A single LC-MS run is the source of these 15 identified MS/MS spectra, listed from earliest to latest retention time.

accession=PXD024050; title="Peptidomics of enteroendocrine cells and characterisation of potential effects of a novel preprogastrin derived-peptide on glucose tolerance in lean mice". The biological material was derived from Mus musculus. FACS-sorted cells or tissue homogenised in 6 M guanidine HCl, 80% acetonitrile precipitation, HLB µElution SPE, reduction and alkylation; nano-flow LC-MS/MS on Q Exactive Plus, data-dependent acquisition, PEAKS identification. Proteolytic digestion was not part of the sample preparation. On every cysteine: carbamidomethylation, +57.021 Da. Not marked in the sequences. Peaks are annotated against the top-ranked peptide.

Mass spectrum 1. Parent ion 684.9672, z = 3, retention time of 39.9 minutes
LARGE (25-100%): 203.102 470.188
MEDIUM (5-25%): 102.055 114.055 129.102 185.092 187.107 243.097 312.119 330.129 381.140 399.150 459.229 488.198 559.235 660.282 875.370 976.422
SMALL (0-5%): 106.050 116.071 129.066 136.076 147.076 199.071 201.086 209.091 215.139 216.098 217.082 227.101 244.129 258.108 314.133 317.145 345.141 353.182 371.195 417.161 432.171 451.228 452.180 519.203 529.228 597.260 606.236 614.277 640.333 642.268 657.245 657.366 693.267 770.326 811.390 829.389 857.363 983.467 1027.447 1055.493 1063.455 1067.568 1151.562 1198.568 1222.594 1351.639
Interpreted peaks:
- 106.050: y1+
- 203.102: y2+
- 114.055: b1+
- 243.097: b2+
- 330.129: b3+
- 417.161: b4+
- 488.198: b5+
- 559.235: b6+
- 660.282: b7+
- 875.370: b9+
- 185.092: y2-H2O+
- 314.133: y3-H2O+
- 529.228: y6-H2O+
- 976.422: y11-H2O+
- 1063.455: y12-H2O+
- 312.119: b3-H2O+
- 399.150: b4-H2O+
- 470.188: b5-H2O+
- 642.268: b7-H2O+
- 770.326: b8-H2O+
- 857.363: b9-H2O+
- 129.066: GA internal
- 187.107: SV internal
- 199.071: ES-H2O internal
- 201.086: AE internal
- 209.091: EP-H2O internal
- 216.098: QS internal
- 217.082: ES internal
- 227.101: EP internal
- 244.129: AAT internal
- 258.108: GAE internal
- 317.145: TQS internal
- 345.141: SGAE internal
- 102.055: immonium E
Potential peptides: {"(ac)-AESSAATQSPSVSSSSSGAEPS": "90%"}
Modified residues: acetylation on the N-terminus; Formula: C80H129N23O40; Species: Mus musculus

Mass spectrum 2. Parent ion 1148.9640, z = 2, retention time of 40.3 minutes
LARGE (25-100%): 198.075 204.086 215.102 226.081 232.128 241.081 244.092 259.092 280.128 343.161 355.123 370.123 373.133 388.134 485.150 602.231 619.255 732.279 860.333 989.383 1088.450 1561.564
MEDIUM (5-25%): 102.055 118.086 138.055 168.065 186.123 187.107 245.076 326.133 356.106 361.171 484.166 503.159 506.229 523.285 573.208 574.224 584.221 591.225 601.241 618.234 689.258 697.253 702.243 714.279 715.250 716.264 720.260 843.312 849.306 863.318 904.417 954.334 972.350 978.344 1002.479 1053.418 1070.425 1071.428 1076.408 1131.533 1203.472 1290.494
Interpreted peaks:
- 118.086: y1+
- 232.128: y2+
- 361.171: y3+
- 619.255: y5+
- 618.234: b6+
- 732.279: b7+
- 860.333: b8+
- 989.383: b9+
- 1088.450: b10+
- 1203.472: b11+
- 1290.494: b12+
- 215.102: y2-NH3+
- 343.161: y3-H2O+
- 601.241: y5-H2O+
- 602.231: y5-NH3+
- 715.250: b7-NH3+
- 843.312: b8-NH3+
- 972.350: b9-NH3+
- 1070.425: b10-H2O+
- 1071.428: b10-NH3+
- 187.107: SV internal
- 241.081: EE-H2O internal
- 244.092: DQ internal
- 259.092: EE internal
- 355.123: EEN-H2O internal
- 370.123: EEE-H2O internal
- 373.133: EEN internal
- 388.134: EEE internal
- 102.055: immonium E
Potential peptides: {"ADSTDQNQEVDSSDSVEEENV": "99%"}
Modified residues: none; Formula: C88H137N25O47; Species: Mus musculus

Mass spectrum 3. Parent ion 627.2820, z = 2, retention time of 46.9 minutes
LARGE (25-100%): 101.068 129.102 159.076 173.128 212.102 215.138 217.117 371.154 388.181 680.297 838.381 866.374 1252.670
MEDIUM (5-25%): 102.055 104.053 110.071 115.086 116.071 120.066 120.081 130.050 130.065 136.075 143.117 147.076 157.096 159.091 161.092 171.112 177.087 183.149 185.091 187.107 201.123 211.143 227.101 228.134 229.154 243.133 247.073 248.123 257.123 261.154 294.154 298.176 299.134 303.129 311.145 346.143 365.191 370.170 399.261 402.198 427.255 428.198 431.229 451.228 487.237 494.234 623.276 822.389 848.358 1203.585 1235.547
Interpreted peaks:
- 177.087: y2+
- 388.181: y4+
- 157.096: b2+
- 294.154: b3+
- 365.191: b4+
- 494.234: b5+
- 623.276: b6+
- 680.297: b7+
- 866.374: b8+
- 159.076: y2-H2O+
- 370.170: y4-H2O+
- 371.154: y4-NH3+
- 848.358: b8-H2O+
- 129.102: a2+
- 838.381: a8+
- 299.134: PNS internal
- 102.055: immonium E
- 110.071: immonium H
- 159.091: immonium W
Potential peptides: {"GVHAEEGWPNSA": "99%"}
Modified residues: none; Formula: C54H76N16O19; Species: Mus musculus

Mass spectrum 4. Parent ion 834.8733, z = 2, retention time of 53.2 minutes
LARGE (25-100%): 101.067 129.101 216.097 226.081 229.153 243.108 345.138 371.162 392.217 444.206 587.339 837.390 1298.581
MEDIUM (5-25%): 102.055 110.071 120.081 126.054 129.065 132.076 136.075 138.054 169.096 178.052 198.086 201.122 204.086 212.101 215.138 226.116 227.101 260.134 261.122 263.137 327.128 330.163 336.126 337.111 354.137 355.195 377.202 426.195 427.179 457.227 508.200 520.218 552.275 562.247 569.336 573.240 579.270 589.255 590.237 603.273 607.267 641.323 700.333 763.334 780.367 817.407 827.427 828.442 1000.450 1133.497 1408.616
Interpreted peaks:
- 552.275: y5+
- 780.367: y7+
- 837.390: y8+
- 1000.450: y9+
- 1298.581: y12+
- 243.108: b2+
- 371.162: b3+
- 763.334: y7-NH3+
- 1408.616: y13-H2O+
- 226.081: b2-NH3+
- 354.137: b3-NH3+
- 120.081: immonium F
- 136.075: immonium Y
Potential peptides: {"NQQPSNYGPMKSGNF": "90%"}
Modified residues: none; Formula: C71H105N21O24S; Species: Mus musculus

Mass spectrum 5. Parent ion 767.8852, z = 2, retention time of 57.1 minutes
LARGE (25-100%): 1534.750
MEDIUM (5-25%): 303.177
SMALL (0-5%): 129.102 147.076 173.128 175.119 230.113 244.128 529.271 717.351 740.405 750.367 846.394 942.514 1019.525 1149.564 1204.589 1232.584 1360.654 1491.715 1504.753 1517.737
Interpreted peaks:
- 175.119: y1+
- 303.177: y2+
- 529.271: y4+
- 717.351: y6+
- 846.394: y7+
- 1149.564: y9+
- 1232.584: b11+
- 1360.654: b12+
- 1204.589: a11+
- 1534.750: p+
Potential peptides: {"SALNFRETSPEQR": "90%"}
Modified residues: none; Formula: C64H103N21O23; Species: Mus musculus

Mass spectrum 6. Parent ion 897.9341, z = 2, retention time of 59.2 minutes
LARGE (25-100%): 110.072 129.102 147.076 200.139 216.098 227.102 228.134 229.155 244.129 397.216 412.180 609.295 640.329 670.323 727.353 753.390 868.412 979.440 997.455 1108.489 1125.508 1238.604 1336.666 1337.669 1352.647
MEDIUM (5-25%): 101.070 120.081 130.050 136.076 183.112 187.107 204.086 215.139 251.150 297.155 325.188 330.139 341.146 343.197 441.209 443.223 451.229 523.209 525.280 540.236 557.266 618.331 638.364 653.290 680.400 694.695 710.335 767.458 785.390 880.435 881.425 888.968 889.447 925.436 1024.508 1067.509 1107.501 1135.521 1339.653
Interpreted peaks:
- 147.076: y1+
- 397.216: y3+
- 525.280: y4+
- 638.364: y5+
- 753.390: y6+
- 868.412: y7+
- 997.455: y8+
- 1125.508: y9+
- 1238.604: y10+
- 1352.647: y11+
- 228.134: b2+
- 443.223: b4+
- 557.266: b5+
- 130.050: y1-NH3+
- 979.440: y8-H2O+
- 1107.501: y9-H2O+
- 1108.489: y9-NH3+
- 297.155: b3-H2O+
- 540.236: b5-NH3+
- 200.139: a2+
- 330.139: SQN internal
- 101.070: immonium Q
- 110.072: immonium H
Potential peptides: {"NLSQNIQEDDLQHLQ": "99%"}
Modified residues: none; Formula: C74H119N23O29; Species: Mus musculus

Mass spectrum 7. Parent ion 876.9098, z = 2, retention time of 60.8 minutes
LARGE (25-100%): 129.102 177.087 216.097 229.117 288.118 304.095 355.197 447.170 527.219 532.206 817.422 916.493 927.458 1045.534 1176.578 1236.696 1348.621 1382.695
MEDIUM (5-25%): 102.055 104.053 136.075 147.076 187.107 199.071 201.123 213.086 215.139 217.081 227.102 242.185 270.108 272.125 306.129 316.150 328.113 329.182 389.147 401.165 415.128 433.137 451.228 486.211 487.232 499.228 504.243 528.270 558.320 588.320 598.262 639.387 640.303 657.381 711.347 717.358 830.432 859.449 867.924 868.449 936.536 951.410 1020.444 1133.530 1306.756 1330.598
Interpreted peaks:
- 177.087: y2+
- 306.129: y3+
- 216.097: b2+
- 329.182: b3+
- 558.320: b5+
- 817.422: b7+
- 916.493: b8+
- 1045.534: b9+
- 1176.578: b10+
- 1348.621: b12+
- 288.118: y3-H2O+
- 199.071: b2-NH3+
- 639.387: b6-H2O+
- 1330.598: b12-H2O+
- 272.125: GDV internal
- 304.095: MGD internal
- 316.150: VES internal
- 389.147: CVE internal
- 401.165: GDVE internal
- 433.137: EMGD internal
- 102.055: immonium E
- 104.053: immonium M
Potential peptides: {"SQLKTVCVEMGDVESA": "99%"}
Modified residues: only the fixed ones; Formula: C71H121N19O28S2; Species: Mus musculus

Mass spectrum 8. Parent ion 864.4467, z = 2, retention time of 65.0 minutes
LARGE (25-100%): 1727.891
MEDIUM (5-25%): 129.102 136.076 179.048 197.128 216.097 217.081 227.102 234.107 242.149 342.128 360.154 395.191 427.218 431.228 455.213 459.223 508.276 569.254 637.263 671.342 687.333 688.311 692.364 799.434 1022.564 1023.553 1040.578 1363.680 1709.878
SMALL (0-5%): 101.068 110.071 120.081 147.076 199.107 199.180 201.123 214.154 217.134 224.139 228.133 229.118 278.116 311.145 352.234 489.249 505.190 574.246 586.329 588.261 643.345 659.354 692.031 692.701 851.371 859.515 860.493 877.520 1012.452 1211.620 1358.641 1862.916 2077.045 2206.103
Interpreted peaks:
- 234.107: y2+
- 688.311: y6+
- 851.371: y7+
- 1358.641: y12+
- 242.149: b2+
- 1040.578: b9+
- 216.097: y2-H2O+
- 217.081: y2-NH3+
- 224.139: b2-H2O+
- 352.234: b3-H2O+
- 1022.564: b9-H2O+
- 1023.553: b9-NH3+
- 1363.680: b12-H2O+
- 214.154: a2+
- 342.128: PED internal
- 395.191: PPAE internal
- 455.213: PEDI internal
- 505.190: YPED internal
- 508.276: PPAEL internal
- 569.254: PEDIN internal
- 671.342: PPAELY internal
- 136.076: immonium Y
Potential peptides: {"QLKPPAELYPEDINT": "90%"}
Modified residues: none; Formula: C78H122N18O26; Species: Mus musculus

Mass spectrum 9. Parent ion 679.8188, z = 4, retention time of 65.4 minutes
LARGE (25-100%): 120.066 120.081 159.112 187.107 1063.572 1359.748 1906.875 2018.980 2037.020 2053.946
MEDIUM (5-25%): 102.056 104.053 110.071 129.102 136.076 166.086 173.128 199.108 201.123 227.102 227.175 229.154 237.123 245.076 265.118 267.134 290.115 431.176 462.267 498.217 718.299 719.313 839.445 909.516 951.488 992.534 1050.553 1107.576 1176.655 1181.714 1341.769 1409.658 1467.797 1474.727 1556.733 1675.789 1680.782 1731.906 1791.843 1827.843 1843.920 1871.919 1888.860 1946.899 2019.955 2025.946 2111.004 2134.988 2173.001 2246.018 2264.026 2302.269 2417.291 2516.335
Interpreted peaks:
- 120.066: y1+
- 267.134: y2+
- 1675.789: y14+
- 1946.899: y17+
- 2173.001: y19+
- 187.107: b2+
- 431.176: b4+
- 102.056: y1-H2O+
- 159.112: a2+
- 498.217: PEGVD internal
- 110.071: immonium H
- 120.081: immonium F
Potential peptides: {"SVEDLPEGVDPSRKEEHLSTEDFT": "90%"}
Modified residues: none; Formula: C115H178N30O46; Species: Mus musculus

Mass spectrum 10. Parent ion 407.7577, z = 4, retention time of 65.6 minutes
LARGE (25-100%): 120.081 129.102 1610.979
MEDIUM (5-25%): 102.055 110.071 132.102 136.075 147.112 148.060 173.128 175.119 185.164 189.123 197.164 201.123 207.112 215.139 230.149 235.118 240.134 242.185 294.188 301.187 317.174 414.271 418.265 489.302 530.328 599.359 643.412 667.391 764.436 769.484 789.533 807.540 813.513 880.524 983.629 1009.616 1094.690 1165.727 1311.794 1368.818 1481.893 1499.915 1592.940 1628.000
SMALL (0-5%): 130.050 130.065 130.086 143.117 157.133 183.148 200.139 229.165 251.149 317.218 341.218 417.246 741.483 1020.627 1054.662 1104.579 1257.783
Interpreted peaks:
- 189.123: y2+
- 317.218: y3+
- 418.265: y4+
- 489.302: y5+
- 1257.783: y12+
- 1499.915: y14+
- 242.185: b2+
- 769.484: b7+
- 1311.794: b12+
- 201.123: y4-NH3++
- 1368.818: y13-H2O+
- 1481.893: y14-H2O+
- 341.218: b6-NH3++
- 1628.000: p+
- 102.055: immonium E
Potential peptides: {"KLEKAKAKELATKLG": "99%"}
Modified residues: none; Formula: C73H134N20O21; Species: Mus musculus

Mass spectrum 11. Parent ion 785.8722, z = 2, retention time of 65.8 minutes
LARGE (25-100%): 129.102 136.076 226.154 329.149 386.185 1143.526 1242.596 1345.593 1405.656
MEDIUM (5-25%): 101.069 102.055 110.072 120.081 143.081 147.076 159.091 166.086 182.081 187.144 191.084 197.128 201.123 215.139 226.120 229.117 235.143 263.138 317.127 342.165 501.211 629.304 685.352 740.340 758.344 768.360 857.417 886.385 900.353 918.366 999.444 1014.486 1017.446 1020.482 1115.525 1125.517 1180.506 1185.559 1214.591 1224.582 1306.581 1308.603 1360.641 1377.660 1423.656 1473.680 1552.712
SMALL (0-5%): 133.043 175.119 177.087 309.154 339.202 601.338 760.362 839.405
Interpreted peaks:
- 166.086: y1+
- 329.149: y2+
- 685.352: y5+
- 1185.559: y9+
- 1345.593: y10+
- 1473.680: y11+
- 226.154: b2+
- 386.185: b3+
- 886.385: b7+
- 1014.486: b8+
- 1143.526: b9+
- 1242.596: b10+
- 1405.656: b11+
- 1125.517: b9-H2O+
- 1224.582: b10-H2O+
- 1115.525: a9+
- 1214.591: a10+
- 1377.660: a11+
- 201.123: EV-CO internal
- 229.117: EV internal
- 235.143: VY-CO internal
- 263.138: VY internal
- 501.211: PKCD internal
- 629.304: PKCDK internal
- 758.344: PKCDKE internal
- 102.055: immonium E
- 120.081: immonium F
- 133.043: immonium C(cam)
- 136.076: immonium Y
Potential peptides: {"PKCPKCDKEVYF": "99%"}
Modified residues: only the fixed ones; Formula: C70H107N17O20S2; Species: Mus musculus

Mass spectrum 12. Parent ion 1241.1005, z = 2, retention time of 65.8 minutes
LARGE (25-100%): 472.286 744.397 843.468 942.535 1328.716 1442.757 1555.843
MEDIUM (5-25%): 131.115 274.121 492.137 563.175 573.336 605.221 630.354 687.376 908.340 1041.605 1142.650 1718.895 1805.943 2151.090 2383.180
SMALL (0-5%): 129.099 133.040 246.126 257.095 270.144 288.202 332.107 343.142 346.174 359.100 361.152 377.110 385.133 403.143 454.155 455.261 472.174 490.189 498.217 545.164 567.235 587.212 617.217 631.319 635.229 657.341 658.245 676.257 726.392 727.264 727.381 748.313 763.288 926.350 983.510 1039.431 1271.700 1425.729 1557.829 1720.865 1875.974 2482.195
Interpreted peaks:
- 288.202: y2+
- 472.286: y4+
- 573.336: y5+
- 630.354: y6+
- 687.376: y7+
- 744.397: y8+
- 843.468: y9+
- 942.535: y10+
- 1041.605: y11+
- 1142.650: y12+
- 1271.700: y13+
- 1328.716: y14+
- 1442.757: y15+
- 1555.843: y16+
- 1718.895: y17+
- 1805.943: y18+
- 274.121: b2+
- 361.152: b3+
- 490.189: b4+
- 605.221: b5+
- 676.257: b6+
- 763.288: b7+
- 926.350: b8+
- 1039.431: b9+
- 455.261: y4-NH3+
- 726.392: y8-H2O+
- 727.381: y8-NH3+
- 1425.729: y15-NH3+
- 343.142: b3-H2O+
- 587.212: b5-H2O+
- 658.245: b6-H2O+
- 908.340: b8-H2O+
- 246.126: a2+
- 332.107: SED internal
- 359.100: CSE-H2O internal
- 377.110: CSE internal
- 403.143: SEDA internal
- 492.137: CSED internal
Potential peptides: {"LCSEDASYINGETVVVGGGTPSRL": "99%"}
Modified residues: only the fixed ones; Formula: C104H169N29O39S; Species: Mus musculus

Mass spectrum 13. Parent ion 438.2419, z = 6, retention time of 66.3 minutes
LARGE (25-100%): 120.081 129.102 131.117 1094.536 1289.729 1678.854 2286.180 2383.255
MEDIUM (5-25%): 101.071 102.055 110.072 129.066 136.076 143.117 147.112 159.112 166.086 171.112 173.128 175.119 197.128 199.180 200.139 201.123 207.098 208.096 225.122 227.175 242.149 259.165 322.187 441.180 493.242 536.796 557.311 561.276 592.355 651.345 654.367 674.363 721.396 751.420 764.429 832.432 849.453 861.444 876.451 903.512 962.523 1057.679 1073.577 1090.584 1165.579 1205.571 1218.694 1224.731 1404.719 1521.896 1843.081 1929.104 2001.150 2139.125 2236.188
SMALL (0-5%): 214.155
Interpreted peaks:
- 166.086: y1+
- 592.355: y5+
- 721.396: y6+
- 849.453: y7+
- 1090.584: y9+
- 1218.694: y10+
- 1289.729: y11+
- 2286.180: y20+
- 2383.255: y21+
- 242.149: b2+
- 832.432: y7-NH3+
- 1073.577: y9-NH3+
- 225.122: b2-NH3+
- 536.796: b10-NH3++
- 214.155: a2+
- 441.180: PPMD internal
- 654.367: PGSQRK internal
- 101.071: immonium Q
- 102.055: immonium E
- 120.081: immonium F
Potential peptides: {"LQPGSQRKPPMDAKQIQEARKAF": "90%"}
Modified residues: none; Formula: C114H190N36O33S

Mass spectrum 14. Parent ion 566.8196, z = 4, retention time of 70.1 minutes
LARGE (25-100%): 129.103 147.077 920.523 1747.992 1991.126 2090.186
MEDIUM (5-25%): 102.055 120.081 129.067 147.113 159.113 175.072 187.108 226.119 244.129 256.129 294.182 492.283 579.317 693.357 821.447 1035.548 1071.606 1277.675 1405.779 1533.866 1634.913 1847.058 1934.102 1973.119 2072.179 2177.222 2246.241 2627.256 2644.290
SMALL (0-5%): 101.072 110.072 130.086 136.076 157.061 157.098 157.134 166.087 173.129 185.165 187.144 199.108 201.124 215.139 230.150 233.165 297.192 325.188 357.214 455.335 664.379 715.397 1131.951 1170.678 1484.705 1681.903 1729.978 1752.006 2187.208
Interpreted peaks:
- 147.113: y1+
- 294.182: y2+
- 492.283: y4+
- 579.317: y5+
- 693.357: y6+
- 821.447: y7+
- 920.523: y8+
- 1035.548: y9+
- 1277.675: y11+
- 1405.779: y12+
- 1533.866: y13+
- 1634.913: y14+
- 1747.992: y15+
- 1847.058: y16+
- 1934.102: y17+
- 1991.126: y18+
- 664.379: y18+++
- 2090.186: y19+
- 2177.222: y20+
- 175.072: b2+
- 129.103: y1-H2O+
- 130.086: y1-NH3+
- 1729.978: y15-H2O+
- 1973.119: y18-H2O+
- 2072.179: y19-H2O+
- 157.061: b2-H2O+
- 256.129: b3-H2O+
- 147.077: a2+
- 157.098: VG internal
- 159.113: SV-CO internal
- 187.108: SV internal
- 187.144: IT-CO internal
- 199.108: PT internal
- 215.139: IT internal
- 226.119: SVG-H2O internal
- 230.150: TK internal
- 244.129: SVG internal
- 357.214: GSVI internal
- 102.055: immonium E
- 120.081: immonium F
Potential peptides: {"SSVGSVITKKLEDVKNSPTFK": "99%"}
Modified residues: none; Formula: C100H170N26O33; Species: Mus musculus

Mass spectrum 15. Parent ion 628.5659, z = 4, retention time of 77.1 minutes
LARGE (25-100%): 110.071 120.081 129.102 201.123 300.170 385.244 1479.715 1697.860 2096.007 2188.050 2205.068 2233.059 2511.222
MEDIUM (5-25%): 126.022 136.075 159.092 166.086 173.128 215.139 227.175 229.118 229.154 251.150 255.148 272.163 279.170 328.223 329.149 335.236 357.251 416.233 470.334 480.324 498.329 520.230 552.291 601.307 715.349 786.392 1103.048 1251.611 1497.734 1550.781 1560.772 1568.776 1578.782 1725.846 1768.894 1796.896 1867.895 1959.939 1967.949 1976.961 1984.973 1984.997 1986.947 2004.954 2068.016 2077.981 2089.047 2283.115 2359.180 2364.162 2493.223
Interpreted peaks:
- 166.086: y1+
- 279.170: y2+
- 416.233: y3+
- 601.307: y5+
- 715.349: y6+
- 786.392: y7+
- 2283.115: y19+
- 229.118: b2+
- 1479.715: b12+
- 1578.782: b13+
- 1725.846: b14+
- 1796.896: b15+
- 1967.949: b17+
- 2096.007: b18+
- 2233.059: b19+
- 1560.772: b13-H2O+
- 2077.981: b18-H2O+
- 201.123: a2+
- 1550.781: a13+
- 1697.860: a14+
- 1768.894: a15+
- 2068.016: a18+
- 2205.068: a19+
- 2511.222: p+
- 251.150: HL internal
- 110.071: immonium H
- 120.081: immonium F
Potential peptides: {"DLSIRCGMDRFKVFANGQHLF": "99%"}
Modified residues: only the fixed ones; Formula: C111H171N33O30S2; Species: Mus musculus